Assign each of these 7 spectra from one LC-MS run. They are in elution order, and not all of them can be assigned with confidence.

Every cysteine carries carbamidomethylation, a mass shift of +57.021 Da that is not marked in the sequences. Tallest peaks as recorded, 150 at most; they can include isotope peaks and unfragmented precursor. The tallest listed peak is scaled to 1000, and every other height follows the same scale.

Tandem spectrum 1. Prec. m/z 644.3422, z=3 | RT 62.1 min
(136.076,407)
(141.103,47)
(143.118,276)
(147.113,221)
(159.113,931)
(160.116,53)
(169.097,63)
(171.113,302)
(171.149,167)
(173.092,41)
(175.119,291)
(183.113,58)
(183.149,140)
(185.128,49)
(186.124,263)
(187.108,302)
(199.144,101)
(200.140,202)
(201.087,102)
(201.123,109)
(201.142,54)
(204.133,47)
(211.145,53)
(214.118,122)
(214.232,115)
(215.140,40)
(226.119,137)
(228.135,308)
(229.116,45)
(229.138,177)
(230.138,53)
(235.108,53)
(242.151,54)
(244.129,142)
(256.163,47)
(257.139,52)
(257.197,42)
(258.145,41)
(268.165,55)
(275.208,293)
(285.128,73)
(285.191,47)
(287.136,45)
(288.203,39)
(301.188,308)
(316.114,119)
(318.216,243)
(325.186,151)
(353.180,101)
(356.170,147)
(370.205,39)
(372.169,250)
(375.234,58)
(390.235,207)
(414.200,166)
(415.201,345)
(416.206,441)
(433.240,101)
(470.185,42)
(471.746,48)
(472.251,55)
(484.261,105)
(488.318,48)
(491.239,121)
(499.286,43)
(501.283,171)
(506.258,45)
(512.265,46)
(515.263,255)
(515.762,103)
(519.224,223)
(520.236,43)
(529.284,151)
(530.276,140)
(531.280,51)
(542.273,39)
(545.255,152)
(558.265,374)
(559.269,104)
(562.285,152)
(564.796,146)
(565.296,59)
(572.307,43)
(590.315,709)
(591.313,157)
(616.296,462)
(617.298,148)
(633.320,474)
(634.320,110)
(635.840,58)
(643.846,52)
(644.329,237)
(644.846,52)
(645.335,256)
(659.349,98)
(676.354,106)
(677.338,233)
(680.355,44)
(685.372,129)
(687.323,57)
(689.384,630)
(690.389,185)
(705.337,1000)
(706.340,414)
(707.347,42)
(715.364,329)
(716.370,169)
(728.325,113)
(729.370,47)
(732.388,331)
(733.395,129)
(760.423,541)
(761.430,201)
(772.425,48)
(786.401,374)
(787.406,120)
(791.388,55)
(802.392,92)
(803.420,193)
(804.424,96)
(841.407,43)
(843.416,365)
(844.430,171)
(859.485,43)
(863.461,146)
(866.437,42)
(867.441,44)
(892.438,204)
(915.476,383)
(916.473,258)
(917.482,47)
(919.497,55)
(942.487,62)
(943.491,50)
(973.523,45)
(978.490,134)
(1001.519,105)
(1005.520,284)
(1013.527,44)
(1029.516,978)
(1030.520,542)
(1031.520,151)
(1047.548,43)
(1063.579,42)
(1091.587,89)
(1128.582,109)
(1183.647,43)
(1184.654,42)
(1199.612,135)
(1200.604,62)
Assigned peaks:
147.113,y1 +K
318.216,y2 +K[+43.0058]
433.240,y3 +D
562.285,y4 +E
633.320,y5 +A
732.388,y6 +V
803.420,y7 +A
187.108,b2 +SV
558.265,b5 +YAH
705.337,b6 +F
802.392,b7 +P
915.476,b8 +I
1029.516,b9 +N
515.263,b9++
1128.582,b10 +V
564.796,b10++
1199.612,b11 +A
685.372,b13++ +VA
301.188,y2-NH3
545.255,y4-NH3
616.296,y5-NH3
715.364,y6-NH3
786.401,y7-NH3
169.097,b2-H2O
687.323,b6-H2O
506.258,b9-H2O++
676.354,b13-H2O++
159.113,a2
530.276,a5
677.338,a6
1001.519,a9
143.118,VA-CO internal
171.113,VA internal
173.092,AE-CO internal
183.149,PI-CO internal
186.124,NV-CO internal
200.140,IN-CO internal
201.087,AE internal
211.145,PI internal
214.118,NV internal
228.135,IN internal
235.108,YA internal
242.151,AVA internal
287.136,DK[+43.0058] internal
316.114,AED internal
325.186,PIN internal
356.170,AHF internal
372.169,YAH internal
136.076,imm. Y
160.116,a2 M+1
201.142,IN-CO internal M+1
515.762,b9++ M+1
531.280,a5 M+1
559.269,b5 M+1
565.296,b10++ M+1
617.298,y5-NH3 M+1
634.320,y5 M+1
706.340,b6 M+1
707.347,b6 M+2
716.370,y6-NH3 M+1
733.395,y6 M+1
787.406,y7-NH3 M+1
804.424,y7 M+1
916.473,b8 M+1
917.482,b8 M+2
1030.520,b9 M+1
1031.520,b9 M+2
Interpretation: SVYAHFPINVAVAEDK[+43.0058]K [0.85]; else SVYAHFPINVAVAEDKK[+43.0058] [0.05]
Too few site-determining ions to place the modification firmly.
Mods: carbamylation on K16
Chemical formula: C88H135N23O26
Explained intensity: 59%
Neutral mass: 1930.005 Da
Residues the ladder does not order: S1-V2, Y3-H5

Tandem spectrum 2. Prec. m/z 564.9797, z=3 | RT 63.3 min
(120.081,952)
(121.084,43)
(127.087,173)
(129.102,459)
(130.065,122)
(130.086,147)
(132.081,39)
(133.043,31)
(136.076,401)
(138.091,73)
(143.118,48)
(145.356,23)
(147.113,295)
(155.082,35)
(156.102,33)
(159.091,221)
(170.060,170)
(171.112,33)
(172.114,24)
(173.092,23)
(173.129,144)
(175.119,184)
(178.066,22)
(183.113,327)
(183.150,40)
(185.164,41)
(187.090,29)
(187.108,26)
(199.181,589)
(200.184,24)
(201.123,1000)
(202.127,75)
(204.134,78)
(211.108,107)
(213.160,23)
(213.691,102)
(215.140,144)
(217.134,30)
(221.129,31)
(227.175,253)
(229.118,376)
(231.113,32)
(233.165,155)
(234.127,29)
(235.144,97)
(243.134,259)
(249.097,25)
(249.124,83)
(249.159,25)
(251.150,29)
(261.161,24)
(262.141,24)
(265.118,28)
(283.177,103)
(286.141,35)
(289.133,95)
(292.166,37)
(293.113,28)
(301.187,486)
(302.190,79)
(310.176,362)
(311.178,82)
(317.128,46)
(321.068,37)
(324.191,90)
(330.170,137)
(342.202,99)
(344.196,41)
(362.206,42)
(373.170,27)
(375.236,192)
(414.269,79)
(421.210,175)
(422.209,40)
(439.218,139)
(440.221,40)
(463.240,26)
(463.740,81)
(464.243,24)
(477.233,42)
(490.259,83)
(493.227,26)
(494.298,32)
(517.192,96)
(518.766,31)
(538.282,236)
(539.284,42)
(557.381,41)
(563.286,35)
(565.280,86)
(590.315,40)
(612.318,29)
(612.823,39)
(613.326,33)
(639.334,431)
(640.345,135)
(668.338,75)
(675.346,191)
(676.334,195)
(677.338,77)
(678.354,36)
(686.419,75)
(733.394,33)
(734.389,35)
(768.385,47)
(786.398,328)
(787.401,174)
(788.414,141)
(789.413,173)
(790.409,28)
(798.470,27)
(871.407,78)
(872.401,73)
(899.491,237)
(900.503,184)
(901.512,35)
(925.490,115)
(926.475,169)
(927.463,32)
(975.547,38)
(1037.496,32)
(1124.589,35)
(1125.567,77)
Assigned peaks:
175.119,y1 +R
375.236,y3 +TV
490.259,y4 +N[+0.9840]
676.334,y6 +GE
789.413,y7 +L
926.475,y8 +H
463.740,y8++
1125.567,y10 +AQ
563.286,y10++
612.823,y11++ +V
227.175,b2 +LI
1037.496,y9-NH3
518.766,y9-H2O++
668.338,y12-H2O++
199.181,a2
200.184,a2 M+1
464.243,y8++ M+1
613.326,y11++ M+1
677.338,y6 M+1
790.409,y7 M+1
Interpretation: LILEVAQHLGEN[+0.9840]TVR [0.99]
Mods: deamidation on N12
Chemical formula: C74H125N21O24
Explained intensity: 16%
Neutral mass: 1691.917 Da
Residues the ladder does not order: L3-E4, A6-Q7, G10-E11, T13-V14

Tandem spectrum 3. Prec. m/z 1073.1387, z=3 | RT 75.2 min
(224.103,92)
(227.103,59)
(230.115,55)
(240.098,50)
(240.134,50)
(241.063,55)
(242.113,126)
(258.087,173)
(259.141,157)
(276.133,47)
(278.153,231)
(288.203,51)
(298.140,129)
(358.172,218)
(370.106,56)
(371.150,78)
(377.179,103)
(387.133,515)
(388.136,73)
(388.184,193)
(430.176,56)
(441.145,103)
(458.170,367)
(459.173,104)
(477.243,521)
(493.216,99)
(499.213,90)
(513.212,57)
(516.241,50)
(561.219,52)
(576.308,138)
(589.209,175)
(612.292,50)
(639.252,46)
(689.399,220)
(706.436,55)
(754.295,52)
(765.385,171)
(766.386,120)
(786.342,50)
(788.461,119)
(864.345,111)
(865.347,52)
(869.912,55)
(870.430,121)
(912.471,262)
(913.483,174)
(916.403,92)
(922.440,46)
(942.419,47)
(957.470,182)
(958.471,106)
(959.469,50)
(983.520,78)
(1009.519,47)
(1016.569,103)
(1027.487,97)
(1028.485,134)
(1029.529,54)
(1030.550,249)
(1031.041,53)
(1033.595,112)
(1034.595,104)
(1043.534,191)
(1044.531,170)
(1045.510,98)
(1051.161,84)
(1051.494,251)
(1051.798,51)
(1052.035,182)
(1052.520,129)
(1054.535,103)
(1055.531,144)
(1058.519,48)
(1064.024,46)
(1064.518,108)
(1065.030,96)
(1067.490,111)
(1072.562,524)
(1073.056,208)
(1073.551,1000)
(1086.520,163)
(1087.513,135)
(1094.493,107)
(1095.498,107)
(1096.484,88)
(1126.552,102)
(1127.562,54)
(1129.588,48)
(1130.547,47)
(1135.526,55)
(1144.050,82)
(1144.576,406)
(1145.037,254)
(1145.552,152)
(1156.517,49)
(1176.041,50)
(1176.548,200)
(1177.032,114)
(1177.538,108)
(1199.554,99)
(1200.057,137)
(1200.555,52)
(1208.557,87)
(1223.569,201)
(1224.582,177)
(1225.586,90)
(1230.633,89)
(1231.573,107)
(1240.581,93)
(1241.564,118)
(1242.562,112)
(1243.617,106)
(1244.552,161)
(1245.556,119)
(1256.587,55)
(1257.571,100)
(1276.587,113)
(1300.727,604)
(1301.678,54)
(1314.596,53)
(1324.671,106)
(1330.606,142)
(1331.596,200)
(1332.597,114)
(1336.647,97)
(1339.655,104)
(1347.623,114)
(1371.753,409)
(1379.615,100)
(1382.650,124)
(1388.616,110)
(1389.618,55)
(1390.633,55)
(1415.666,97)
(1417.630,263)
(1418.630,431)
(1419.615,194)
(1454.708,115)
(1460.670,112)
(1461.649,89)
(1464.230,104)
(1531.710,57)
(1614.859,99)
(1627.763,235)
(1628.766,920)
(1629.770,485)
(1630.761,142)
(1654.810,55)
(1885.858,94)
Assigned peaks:
278.153,y2 +MK
1176.548,y21++
1240.581,y22++ +Q
258.087,b2 +CP
387.133,b3 +E
458.170,b4 +A
589.209,b5 +M
864.345,b7 +FQ
1231.573,y22-H2O++
430.176,a4
388.136,b3 M+1
459.173,b4 M+1
865.347,b7 M+1
Interpretation: CPEAMFQPSFLGM[+15.9949]ESAGIHETTYHSIMK at M+2 [0.60]; else CPEAMFQPSFLGMESAGIHETTYHSIM[+15.9949]K at M+2 [0.15]
Too few site-determining ions to place the modification firmly.
Neutral mass: 3216.394 Da (M+2 peak)

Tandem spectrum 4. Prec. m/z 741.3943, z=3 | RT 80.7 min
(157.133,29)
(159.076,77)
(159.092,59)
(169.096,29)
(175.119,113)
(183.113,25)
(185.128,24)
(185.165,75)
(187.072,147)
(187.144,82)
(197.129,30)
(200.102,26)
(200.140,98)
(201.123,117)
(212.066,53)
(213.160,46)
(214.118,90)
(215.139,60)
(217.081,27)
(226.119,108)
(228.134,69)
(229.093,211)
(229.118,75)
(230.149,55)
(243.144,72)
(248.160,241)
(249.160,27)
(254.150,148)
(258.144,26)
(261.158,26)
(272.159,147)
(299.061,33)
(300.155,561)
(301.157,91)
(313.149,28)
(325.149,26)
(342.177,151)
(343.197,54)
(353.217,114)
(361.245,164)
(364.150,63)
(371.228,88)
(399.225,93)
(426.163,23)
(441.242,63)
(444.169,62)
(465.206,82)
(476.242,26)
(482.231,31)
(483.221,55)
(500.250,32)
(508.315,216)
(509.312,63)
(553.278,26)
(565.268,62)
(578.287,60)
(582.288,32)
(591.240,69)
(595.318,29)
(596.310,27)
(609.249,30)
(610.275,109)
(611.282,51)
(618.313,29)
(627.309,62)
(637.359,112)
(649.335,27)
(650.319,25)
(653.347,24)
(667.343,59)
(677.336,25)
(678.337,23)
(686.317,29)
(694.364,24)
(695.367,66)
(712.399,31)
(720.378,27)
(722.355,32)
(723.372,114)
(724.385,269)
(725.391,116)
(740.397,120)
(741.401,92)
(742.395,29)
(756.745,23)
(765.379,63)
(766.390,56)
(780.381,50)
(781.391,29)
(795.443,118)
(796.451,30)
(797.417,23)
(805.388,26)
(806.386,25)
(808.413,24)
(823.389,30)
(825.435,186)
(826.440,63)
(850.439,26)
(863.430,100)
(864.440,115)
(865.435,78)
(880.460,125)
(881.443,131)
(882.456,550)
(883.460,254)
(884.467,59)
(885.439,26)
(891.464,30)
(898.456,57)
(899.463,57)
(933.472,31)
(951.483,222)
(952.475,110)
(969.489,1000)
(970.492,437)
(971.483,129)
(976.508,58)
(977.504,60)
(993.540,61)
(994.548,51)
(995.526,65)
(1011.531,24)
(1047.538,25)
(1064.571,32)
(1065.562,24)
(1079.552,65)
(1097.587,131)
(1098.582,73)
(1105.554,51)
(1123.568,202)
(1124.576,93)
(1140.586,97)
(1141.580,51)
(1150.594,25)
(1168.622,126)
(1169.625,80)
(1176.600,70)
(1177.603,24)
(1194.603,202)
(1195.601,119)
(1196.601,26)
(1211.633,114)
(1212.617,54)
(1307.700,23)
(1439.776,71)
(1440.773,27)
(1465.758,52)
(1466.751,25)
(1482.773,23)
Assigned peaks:
248.160,y2 +TK
361.245,y3 +L
508.315,y4 +F
637.359,y5 +E
724.385,y6 +S
825.435,y7 +T
882.456,y8 +G
969.489,y9 +S
1140.586,y10 +K[+43.0058]
1211.633,y11 +A
1482.773,y14 +GTI
187.072,b2 +AD
300.155,b3 +L
399.225,b4 +V
627.309,b6 +NN
797.417,b8 +LG
898.456,b9 +T
230.149,y2-H2O
808.413,y7-NH3
864.440,y8-H2O
951.483,y9-H2O
476.242,y9-H2O++
1123.568,y10-NH3
1194.603,y11-NH3
1465.758,y14-NH3
723.372,b7-NH3
780.381,b8-NH3
880.460,b9-H2O
881.443,b9-NH3
993.540,b10-H2O
1064.571,b11-H2O
159.076,a2
272.159,a3
371.228,a4
157.133,IA-CO internal
185.128,IA internal
185.165,LV-CO internal
187.144,TI-CO internal
197.129,TI-H2O internal
200.140,NL-CO internal
201.123,DL-CO internal
213.160,LV internal
214.118,VN internal
215.139,TI internal
217.081,SE internal
228.134,NL internal
229.093,NN internal
229.118,DL internal
243.144,AK[+43.0058] internal
261.158,FL internal
342.177,NNL internal
343.197,GTIA internal
364.150,SEF internal
301.157,b3 M+1
725.391,y6 M+1
781.391,b8-NH3 M+1
826.440,y7 M+1
883.460,y8 M+1
884.467,y8 M+2
899.463,b9 M+1
970.492,y9 M+1
994.548,b10-H2O M+1
1124.576,y10-NH3 M+1
1141.580,y10 M+1
1195.601,y11-NH3 M+1
1196.601,y11-NH3 M+2
1466.751,y14-NH3 M+1
Interpretation: ADLVNNLGTIAK[+43.0058]SGTSEFLTK [0.90]
Mods: carbamylation on K12
Chemical formula: C96H160N26O34
Explained intensity: 66%
Neutral mass: 2221.161 Da
Residues the ladder does not order: A1-D2, T20-K21

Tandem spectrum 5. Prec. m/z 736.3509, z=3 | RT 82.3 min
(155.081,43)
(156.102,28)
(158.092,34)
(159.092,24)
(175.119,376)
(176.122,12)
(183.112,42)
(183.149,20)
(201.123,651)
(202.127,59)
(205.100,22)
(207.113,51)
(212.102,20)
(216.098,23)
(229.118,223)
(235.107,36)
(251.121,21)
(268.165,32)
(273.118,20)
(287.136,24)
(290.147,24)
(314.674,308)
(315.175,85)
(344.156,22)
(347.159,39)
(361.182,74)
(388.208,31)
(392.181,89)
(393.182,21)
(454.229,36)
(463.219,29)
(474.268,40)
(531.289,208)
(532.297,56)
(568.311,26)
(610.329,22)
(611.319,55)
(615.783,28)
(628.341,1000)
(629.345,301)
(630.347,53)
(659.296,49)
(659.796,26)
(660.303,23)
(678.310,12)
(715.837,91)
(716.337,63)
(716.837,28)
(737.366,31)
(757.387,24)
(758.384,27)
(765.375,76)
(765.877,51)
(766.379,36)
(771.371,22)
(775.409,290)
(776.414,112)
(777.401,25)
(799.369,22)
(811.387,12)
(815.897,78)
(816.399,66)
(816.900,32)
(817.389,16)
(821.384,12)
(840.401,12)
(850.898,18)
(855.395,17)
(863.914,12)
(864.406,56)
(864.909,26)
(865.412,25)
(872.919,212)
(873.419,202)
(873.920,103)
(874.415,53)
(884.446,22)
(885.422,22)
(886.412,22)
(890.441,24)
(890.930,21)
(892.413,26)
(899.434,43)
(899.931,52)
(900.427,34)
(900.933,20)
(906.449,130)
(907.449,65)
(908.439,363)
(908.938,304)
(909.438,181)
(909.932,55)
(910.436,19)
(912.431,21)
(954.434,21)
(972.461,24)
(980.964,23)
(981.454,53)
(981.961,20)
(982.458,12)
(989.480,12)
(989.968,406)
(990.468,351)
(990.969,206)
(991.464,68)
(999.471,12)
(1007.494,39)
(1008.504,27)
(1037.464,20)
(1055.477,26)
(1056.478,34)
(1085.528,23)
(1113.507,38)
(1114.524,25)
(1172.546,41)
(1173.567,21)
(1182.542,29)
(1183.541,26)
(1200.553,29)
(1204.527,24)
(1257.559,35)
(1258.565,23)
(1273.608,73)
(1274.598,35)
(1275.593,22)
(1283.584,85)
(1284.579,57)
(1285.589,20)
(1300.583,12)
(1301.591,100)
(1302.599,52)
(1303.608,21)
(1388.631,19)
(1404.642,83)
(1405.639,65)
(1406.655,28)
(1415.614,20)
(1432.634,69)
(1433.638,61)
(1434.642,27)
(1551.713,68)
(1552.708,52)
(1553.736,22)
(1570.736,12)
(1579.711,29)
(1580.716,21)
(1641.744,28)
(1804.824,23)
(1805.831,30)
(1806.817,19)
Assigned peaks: none
Interpretation: unknown
Neutral mass: 2206.031 Da

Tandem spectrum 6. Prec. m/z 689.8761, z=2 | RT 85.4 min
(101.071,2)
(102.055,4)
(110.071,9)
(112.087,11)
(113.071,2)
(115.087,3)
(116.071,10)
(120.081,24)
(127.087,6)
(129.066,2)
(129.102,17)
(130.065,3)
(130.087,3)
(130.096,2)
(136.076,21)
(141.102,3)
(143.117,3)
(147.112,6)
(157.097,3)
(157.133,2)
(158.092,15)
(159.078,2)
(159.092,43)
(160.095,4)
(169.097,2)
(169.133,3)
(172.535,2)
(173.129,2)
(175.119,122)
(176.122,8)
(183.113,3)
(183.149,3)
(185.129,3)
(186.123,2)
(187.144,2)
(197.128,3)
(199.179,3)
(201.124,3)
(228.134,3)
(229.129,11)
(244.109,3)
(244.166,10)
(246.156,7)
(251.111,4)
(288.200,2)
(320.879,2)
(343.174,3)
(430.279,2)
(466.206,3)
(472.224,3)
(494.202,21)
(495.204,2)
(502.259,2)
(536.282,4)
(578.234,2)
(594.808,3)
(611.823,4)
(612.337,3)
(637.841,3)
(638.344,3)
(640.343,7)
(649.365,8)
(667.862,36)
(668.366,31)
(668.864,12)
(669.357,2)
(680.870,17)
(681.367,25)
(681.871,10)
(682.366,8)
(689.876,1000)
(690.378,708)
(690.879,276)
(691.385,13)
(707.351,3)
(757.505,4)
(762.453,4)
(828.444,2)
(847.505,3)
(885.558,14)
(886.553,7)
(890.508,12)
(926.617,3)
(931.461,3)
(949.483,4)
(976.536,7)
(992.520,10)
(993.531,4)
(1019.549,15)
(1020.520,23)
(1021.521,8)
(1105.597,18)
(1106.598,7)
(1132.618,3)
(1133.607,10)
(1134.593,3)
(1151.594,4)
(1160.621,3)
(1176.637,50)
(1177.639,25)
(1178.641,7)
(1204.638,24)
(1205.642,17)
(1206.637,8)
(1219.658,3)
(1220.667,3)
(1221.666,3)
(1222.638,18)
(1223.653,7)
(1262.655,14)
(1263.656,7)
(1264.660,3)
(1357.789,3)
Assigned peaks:
175.119,y1 +R
246.156,y2 +A
430.279,y4 +AI
757.505,y7 +LLT
885.558,y8 +Q
1222.638,y10 +WE[+21.9819]
611.823,y10++
640.343,y11++ +G
157.097,b2 +VG
343.174,b3 +W
494.202,b4 +E[+21.9819]
949.483,b8
1020.520,b9 +A
1133.607,b10 +I
1204.638,b11 +A
158.092,y1-NH3
229.129,y2-NH3
1019.549,y9-NH3
1262.655,y11-NH3
931.461,b8-H2O
129.102,a2
466.206,a4
992.520,a9
1105.597,a10
1176.637,a11
680.870,precursor-H2O++
681.367,precursor-NH3++
689.876,precursor++
157.133,AI-CO internal
185.129,AI internal
244.109,GW internal
101.071,imm. Q
112.087,imm. R-NH3
159.092,imm. W
160.095,imm. W M+1
176.122,y1 M+1
495.204,b4 M+1
681.871,precursor-NH3++ M+1
682.366,precursor-NH3++ M+2
690.378,precursor++ M+1
690.879,precursor++ M+2
691.385,precursor++ M+3
993.531,a9 M+1
1021.521,b9 M+1
1106.598,a10 M+1
1177.639,a11 M+1
1178.641,a11 M+2
1205.642,b11 M+1
1206.637,b11 M+2
1263.656,y11-NH3 M+1
1264.660,y11-NH3 M+2
Interpretation: VGWEQLLTAIAR with a sodium ion in place of a proton (+21.982 Da); the site is not settled [0.90]
Neutral mass: 1377.738 Da

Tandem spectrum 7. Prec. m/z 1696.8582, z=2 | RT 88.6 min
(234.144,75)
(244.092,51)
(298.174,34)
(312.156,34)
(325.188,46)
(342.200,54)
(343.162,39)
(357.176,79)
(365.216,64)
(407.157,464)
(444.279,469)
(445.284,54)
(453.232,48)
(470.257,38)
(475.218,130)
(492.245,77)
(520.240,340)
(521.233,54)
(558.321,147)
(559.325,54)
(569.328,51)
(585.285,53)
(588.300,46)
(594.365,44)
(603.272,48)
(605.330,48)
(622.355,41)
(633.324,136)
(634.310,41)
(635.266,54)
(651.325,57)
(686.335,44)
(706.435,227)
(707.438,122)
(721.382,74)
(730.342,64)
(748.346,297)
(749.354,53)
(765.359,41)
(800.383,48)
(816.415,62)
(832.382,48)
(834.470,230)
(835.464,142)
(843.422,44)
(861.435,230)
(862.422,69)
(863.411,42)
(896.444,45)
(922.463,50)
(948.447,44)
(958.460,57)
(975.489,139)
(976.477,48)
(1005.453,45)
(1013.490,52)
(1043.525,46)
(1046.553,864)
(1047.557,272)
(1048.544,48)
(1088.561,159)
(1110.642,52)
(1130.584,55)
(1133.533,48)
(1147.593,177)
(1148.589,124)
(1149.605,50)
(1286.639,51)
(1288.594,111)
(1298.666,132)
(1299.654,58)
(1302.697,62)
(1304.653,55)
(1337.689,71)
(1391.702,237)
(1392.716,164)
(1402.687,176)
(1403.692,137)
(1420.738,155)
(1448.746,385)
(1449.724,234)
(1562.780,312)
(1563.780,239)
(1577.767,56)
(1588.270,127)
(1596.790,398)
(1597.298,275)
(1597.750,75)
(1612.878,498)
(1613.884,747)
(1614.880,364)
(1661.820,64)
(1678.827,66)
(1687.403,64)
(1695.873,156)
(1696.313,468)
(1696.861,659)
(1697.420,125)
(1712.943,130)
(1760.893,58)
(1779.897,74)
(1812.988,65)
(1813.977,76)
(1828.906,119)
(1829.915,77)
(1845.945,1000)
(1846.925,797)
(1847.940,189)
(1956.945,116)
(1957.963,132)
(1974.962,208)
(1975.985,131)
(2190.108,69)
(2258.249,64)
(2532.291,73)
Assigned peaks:
234.144,y2 +SK
444.279,y4 +PI
558.321,y5 +N
721.382,y6 +Y
834.470,y7 +L
1046.553,y9 +PD
1147.593,y10 +T
1391.702,y12 +PF
1448.746,y13 +G
1562.780,y14 +N
1661.820,y15 +V
1845.945,y17 +PS
1974.962,y18 +E
407.157,b3 +YDQ
520.240,b4 +I
633.324,b5 +I
748.346,b6 +D
861.435,b7 +I
975.489,b8 +N
1088.561,b9 +L
1304.653,b11 +DT
1130.584,y10-NH3
1828.906,y17-NH3
1956.945,y18-H2O
730.342,b6-H2O
843.422,b7-H2O
958.460,b8-NH3
1286.639,b11-H2O
492.245,a4
605.330,a5
244.092,DQ internal
298.174,PIS internal
325.188,NPI internal
342.200,IID internal
343.162,DIN internal
357.176,DQI internal
470.257,DQII internal
603.272,PDLYN internal
445.284,y4 M+1
559.325,y5 M+1
749.354,b6 M+1
1047.557,y9 M+1
1148.589,y10 M+1
1392.716,y12 M+1
1563.780,y14 M+1
1829.915,y17-NH3 M+1
1957.963,y18-H2O M+1
Interpretation: YDQIIDINLDTLEPSVNGPFTPDLYNPISK at M+1 [0.99]
Mods: none
Chemical formula: C154H235N35O51
Explained intensity: 48%
Neutral mass: 3391.702 Da (M+1 peak)
Residues the ladder does not order: Y1-Q3, D10-T11, P14-S15, P19-F20, P22-D23, P27-I28, S29-K30

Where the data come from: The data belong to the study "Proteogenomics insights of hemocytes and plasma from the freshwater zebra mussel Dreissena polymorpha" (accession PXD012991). The sample originates from Dreissena polymorpha. The proteins underwent trypsin digestion. The instrument was Q Exactive.